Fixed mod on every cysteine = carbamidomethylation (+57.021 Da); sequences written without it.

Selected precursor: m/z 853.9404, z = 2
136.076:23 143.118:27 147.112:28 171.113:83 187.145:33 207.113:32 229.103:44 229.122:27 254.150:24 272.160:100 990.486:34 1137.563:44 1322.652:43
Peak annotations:
y1 +K	147.112
y8	990.486
y9 +F	1137.563
y11 +NA	1322.652
b2 +GI	171.113
b3 +T	272.160
b3-H2O	254.150
a2	143.118
immonium Y	136.076
Hits: {"GITINAFHLEYETAK": "90%"}
Elemental formula: C78H119N19O24
Precursor error: -0.8 ppm
Bond coverage: 6 of 14
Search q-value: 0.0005
Neutral mass: 1705.866 Da

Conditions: Biological source: Caenorhabditis elegans. The sample: material: whole animals, neuronal proteins labelled by TurboID; genotype: pan-neuronal pkc-1(A160E) gain of function; pan-neuronal TurboID; time: young adult; extract: streptavidin-enriched proteins, total peptides. The digest was prepared with trypsin. Fragment spectra were generated by HCD and measured on Q Exactive HF.